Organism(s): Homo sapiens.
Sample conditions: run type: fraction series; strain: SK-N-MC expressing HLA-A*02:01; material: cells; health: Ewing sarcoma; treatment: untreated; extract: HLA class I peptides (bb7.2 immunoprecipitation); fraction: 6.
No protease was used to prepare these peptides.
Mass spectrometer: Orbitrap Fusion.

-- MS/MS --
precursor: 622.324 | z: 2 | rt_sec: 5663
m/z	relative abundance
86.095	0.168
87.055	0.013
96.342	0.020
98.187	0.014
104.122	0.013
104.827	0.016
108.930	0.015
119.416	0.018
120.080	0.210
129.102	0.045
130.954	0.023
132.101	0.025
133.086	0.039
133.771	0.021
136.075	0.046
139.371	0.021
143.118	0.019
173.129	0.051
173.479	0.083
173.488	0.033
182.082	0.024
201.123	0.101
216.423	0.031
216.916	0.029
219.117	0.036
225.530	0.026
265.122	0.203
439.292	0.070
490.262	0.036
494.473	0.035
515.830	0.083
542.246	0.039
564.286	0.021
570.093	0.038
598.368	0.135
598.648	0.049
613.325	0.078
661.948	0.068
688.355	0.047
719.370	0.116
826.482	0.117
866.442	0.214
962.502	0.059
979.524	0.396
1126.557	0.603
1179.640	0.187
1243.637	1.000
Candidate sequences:
1) KLTDFNFLM[Oxidation]V (90%)
PTMs: oxidation on M9; Molecular formula: C58H90N12O16S; Theoretical neutral mass: 1242.6318 Da; Matched intensity: 66%; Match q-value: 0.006
Identified fragments: 86.095 (imm L/I); 87.055 (imm N); 120.080 (imm F); 201.123 (y2-CH4SO); 265.122 (y2); 490.262 (b8^2); 719.370 (b6); 866.442 (b7); 962.502 (b8-NH3); 979.524 (b8); 1126.557 (b9); 1243.637 (precursor)